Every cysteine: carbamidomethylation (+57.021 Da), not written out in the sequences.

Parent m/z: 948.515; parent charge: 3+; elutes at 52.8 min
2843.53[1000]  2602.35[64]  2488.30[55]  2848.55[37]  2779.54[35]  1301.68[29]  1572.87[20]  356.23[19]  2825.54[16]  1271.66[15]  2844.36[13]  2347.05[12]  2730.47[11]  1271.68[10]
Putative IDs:
- IKNPSSALYLEDLKPGVYVITFTM(ox)K	60%
- anything else	40%
Marked peaks: b3 = 356.23; y11 = 1271.68; y23(2+) = 1301.68; b14 = 1572.87; y22 = 2488.30; y23 = 2602.35; y24 = 2730.47; p = 2843.53

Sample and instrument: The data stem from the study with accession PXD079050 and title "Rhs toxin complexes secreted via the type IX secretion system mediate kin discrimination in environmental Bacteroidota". Organism: Chryseobacterium nematophagum. Conditions of this sample: material: culture supernatant (secreted proteins); genotype: wild type; time: overnight culture; extract: TCA precipitation. Protease: trypsin. Measurements were performed with timsTOF HT as the instrument.